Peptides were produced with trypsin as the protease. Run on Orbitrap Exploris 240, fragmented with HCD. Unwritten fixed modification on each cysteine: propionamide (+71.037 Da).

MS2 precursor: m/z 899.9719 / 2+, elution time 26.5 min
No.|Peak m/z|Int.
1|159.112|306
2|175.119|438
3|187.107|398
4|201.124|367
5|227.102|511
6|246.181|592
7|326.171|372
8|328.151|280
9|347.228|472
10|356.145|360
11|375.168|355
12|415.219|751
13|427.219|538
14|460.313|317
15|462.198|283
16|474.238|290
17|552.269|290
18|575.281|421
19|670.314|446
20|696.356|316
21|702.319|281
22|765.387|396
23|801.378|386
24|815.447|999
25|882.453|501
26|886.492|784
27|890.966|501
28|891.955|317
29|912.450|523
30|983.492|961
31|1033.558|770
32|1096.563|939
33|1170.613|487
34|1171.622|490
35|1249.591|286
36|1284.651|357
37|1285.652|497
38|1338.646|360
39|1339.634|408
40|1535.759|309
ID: VSLDVNHFAPEELTVK via the M+1 peak
Conf.: 90%
Other contenders: none
Mods: none; Formula: C81H128N20O26; Calculated monoisotopic mass: 1796.9309 Da; Explained intensity: 62%
Ions assigned: a2 159.112 | b2 187.107 | SL internal 201.124 | PE internal 227.102 | y2 246.181 | y3 347.228 | PEE internal 356.145 | b4 415.219 | y4 460.313 | b7 765.387 | y7 815.447 | y8 886.492 | prec-NH3²⁺ 890.966 | b8 912.450 | b9 983.492 | y9 1033.558 | y10 1170.613 | y10 iso1 1171.622 | y11 1284.651 | y11 iso1 1285.652 | b12 1338.646 | b14-NH3 1535.759